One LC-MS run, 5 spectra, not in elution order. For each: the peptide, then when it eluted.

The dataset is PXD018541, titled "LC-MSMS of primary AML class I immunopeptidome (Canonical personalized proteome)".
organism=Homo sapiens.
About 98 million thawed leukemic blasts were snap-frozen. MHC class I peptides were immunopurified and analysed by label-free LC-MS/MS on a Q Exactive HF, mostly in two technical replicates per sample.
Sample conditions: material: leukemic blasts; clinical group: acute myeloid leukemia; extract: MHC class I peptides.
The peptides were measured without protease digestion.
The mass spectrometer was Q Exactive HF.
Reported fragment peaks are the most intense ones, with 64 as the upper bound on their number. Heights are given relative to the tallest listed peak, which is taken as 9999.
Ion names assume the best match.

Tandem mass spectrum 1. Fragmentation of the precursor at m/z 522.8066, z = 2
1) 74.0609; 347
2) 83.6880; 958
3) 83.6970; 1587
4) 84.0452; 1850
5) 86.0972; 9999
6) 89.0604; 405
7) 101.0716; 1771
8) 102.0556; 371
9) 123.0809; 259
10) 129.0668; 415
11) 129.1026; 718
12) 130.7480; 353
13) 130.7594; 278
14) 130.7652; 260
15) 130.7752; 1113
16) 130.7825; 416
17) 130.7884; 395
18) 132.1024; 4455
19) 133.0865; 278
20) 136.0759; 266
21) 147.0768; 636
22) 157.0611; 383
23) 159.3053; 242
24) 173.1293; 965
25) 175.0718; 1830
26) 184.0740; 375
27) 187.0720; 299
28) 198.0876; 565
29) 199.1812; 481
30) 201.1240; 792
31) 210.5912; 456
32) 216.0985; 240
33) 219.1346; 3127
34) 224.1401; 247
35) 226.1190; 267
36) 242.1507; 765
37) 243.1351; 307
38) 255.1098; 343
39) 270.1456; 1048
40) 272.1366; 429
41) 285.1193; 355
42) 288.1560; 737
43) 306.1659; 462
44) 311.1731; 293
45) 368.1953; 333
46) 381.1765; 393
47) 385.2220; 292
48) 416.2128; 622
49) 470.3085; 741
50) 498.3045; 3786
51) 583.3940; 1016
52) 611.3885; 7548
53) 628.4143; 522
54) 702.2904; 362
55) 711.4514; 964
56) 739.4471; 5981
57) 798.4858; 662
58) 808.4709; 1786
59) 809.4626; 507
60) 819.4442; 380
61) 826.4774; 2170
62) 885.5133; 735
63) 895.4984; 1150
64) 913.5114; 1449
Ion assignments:
* 132.1024 = y1
* 219.1346 = y2
* 306.1659 = y3
* 272.1366 = b2
* 385.2220 = b3
* 498.3045 = b4
* 611.3885 = b5
* 739.4471 = b6
* 826.4774 = b7
* 913.5114 = b8
* 201.1240 = y2-H2O
* 288.1560 = y3-H2O
* 416.2128 = y4-H2O
* 255.1098 = b2-NH3
* 368.1953 = b3-NH3
* 808.4709 = b7-H2O
* 895.4984 = b8-H2O
* 470.3085 = a4
* 583.3940 = a5
* 711.4514 = a6
* 798.4858 = a7
* 885.5133 = a8
* 147.0768 = internal SS-CO
* 157.0611 = internal SS-H2O
* 175.0718 = internal SS
* 198.0876 = internal QS-H2O
* 216.0985 = internal QS
* 242.1507 = internal LQ
* 84.0452 = Imm-Q-NH3
* 86.0972 = Imm-L/I
* 101.0716 = Imm-Q
First choice: DRLLLQSSL [99%]
Eluted at 76.3 min

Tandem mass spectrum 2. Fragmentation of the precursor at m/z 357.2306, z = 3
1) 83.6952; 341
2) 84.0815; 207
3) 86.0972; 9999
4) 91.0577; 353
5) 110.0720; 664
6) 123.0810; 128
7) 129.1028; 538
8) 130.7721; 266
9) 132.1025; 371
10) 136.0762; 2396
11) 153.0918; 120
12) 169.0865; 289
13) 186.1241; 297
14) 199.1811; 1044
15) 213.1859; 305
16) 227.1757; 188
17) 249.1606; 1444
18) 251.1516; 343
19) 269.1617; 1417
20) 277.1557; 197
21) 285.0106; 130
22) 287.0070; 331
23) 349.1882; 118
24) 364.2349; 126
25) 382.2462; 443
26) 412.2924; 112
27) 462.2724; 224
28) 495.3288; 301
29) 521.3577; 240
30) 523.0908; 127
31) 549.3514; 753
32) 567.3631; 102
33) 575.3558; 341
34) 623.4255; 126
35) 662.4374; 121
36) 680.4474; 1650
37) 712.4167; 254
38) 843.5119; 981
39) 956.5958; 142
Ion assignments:
* 132.1025 = y1
* 269.1617 = y2
* 382.2462 = y3
* 495.3288 = y4
* 623.4255 = y5
* 680.4474 = y6
* 843.5119 = y7
* 956.5958 = y8
* 227.1757 = b2
* 575.3558 = b5
* 251.1516 = y2-H2O
* 364.2349 = y3-H2O
* 199.1811 = a2
* 186.1241 = internal GK
* 249.1606 = internal LY-CO
* 277.1557 = internal LY
* 349.1882 = internal YGK
* 412.2924 = internal GKII
* 462.2724 = internal LYGK
* 84.0815 = Imm-K-NH3
* 86.0972 = Imm-L/I
* 110.0720 = Imm-H
* 136.0762 = Imm-Y
First choice: ILYGKIIHL [99%]
Eluted at 79.2 min

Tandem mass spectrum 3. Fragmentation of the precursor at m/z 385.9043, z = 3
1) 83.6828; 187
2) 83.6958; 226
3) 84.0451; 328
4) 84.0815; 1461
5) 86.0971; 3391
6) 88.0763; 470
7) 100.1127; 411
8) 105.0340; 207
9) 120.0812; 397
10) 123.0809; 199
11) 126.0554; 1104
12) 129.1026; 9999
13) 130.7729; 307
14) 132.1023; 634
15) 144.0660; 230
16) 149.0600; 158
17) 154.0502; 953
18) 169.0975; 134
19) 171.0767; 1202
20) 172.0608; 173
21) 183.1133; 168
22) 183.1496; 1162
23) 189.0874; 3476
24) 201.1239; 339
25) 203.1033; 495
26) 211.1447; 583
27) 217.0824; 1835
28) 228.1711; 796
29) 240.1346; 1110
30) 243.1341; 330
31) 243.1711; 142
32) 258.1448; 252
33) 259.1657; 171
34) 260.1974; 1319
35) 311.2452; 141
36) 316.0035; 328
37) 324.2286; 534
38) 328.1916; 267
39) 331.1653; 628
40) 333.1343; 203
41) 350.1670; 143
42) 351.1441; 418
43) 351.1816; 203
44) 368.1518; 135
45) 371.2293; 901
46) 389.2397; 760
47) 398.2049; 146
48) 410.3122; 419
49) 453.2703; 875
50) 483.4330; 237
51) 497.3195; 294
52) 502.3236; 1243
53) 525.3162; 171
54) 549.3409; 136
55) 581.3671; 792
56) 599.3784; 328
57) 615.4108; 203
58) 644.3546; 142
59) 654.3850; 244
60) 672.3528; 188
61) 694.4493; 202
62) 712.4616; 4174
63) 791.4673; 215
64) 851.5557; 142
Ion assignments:
* 132.1023 = y1
* 260.1974 = y2
* 389.2397 = y3
* 502.3236 = y4
* 615.4108 = y5
* 712.4616 = y6
* 217.0824 = b2
* 654.3850 = b6
* 243.1711 = y2-NH3
* 371.2293 = y3-H2O
* 694.4493 = y6-H2O
* 189.0874 = a2
* 324.2286 = internal PIL
* 453.2703 = internal PILE
* 581.3671 = internal PILEK
* 84.0451 = Imm-E-H2O
* 84.0815 = Imm-K-NH3
* 86.0971 = Imm-L/I
First choice: SEVKPILEKL [99%]
Eluted at 67.0 min

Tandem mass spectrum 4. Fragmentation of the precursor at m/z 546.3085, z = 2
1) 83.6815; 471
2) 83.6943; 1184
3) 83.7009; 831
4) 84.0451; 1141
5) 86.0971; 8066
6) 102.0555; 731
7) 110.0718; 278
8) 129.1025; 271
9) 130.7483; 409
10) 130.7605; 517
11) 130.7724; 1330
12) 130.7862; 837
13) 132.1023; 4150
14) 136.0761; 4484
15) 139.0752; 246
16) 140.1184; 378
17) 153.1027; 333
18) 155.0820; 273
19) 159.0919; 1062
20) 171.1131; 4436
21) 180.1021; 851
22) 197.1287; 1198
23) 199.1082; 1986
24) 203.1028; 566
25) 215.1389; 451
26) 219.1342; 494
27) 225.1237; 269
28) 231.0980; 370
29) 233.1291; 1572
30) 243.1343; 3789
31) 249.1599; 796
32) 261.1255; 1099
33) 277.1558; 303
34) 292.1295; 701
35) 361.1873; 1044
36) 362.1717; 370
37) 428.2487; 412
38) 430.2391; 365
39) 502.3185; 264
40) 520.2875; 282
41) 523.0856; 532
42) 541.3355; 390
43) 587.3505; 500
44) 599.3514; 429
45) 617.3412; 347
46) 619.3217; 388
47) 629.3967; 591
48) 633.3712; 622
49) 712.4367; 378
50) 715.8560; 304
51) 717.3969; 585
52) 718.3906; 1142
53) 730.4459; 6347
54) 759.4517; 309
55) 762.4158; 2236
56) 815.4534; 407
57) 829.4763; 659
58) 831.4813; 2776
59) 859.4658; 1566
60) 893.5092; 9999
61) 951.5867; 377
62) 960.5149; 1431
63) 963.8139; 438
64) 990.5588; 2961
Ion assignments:
* 132.1023 = y1
* 629.3967 = y5
* 730.4459 = y6
* 893.5092 = y7
* 990.5588 = y8
* 199.1082 = b2
* 362.1717 = b3
* 619.3217 = b5
* 718.3906 = b6
* 831.4813 = b7
* 960.5149 = b8
* 243.1343 = y2-H2O
* 712.4367 = y6-H2O
* 171.1131 = a2
* 233.1291 = internal PY-CO
* 261.1255 = internal PY
* 520.2875 = internal YTRV
* 617.3412 = internal PYTRV
* 84.0451 = Imm-E-H2O
* 86.0971 = Imm-L/I
* 102.0555 = Imm-E
* 136.0761 = Imm-Y
First choice: TPYTRVLEL [99%]
Eluted at 79.0 min

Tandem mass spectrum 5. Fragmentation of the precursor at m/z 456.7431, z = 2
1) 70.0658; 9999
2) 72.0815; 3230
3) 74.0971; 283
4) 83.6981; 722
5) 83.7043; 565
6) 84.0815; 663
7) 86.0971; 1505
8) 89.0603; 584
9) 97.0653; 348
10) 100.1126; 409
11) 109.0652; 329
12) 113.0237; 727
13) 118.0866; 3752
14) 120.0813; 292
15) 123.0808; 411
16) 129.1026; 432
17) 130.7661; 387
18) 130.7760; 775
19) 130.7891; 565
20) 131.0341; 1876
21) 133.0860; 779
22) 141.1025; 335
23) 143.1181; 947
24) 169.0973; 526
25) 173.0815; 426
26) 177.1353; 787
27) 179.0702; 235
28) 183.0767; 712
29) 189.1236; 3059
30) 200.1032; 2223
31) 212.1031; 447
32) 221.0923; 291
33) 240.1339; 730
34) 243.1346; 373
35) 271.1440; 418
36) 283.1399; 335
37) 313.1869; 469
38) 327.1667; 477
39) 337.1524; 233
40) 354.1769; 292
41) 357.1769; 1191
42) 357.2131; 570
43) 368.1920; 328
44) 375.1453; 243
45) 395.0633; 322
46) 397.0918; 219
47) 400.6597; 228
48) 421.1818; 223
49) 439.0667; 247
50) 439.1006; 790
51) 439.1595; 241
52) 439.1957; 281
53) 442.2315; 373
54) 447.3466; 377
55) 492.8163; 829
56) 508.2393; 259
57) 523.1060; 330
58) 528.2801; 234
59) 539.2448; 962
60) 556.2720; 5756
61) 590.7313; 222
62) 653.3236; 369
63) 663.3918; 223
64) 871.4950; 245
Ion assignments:
* 118.0866 = y1
* 189.1236 = y2
* 357.2131 = y4
* 200.1032 = b2
* 313.1869 = b3
* 442.2315 = b4
* 556.2720 = b5
* 653.3236 = b6
* 183.0767 = b2-NH3
* 539.2448 = b5-NH3
* 528.2801 = a5
* 141.1025 = internal PA-CO
* 169.0973 = internal PA
* 212.1031 = internal NP
* 240.1339 = internal PAA
* 243.1346 = internal LE
* 283.1399 = internal NPA
* 354.1769 = internal NPAA
* 357.1769 = internal LEN
* 70.0658 = Imm-P
* 72.0815 = Imm-V
* 86.0971 = Imm-L/I
First choice: AQLENPAAV [99%]
Eluted at 44.5 min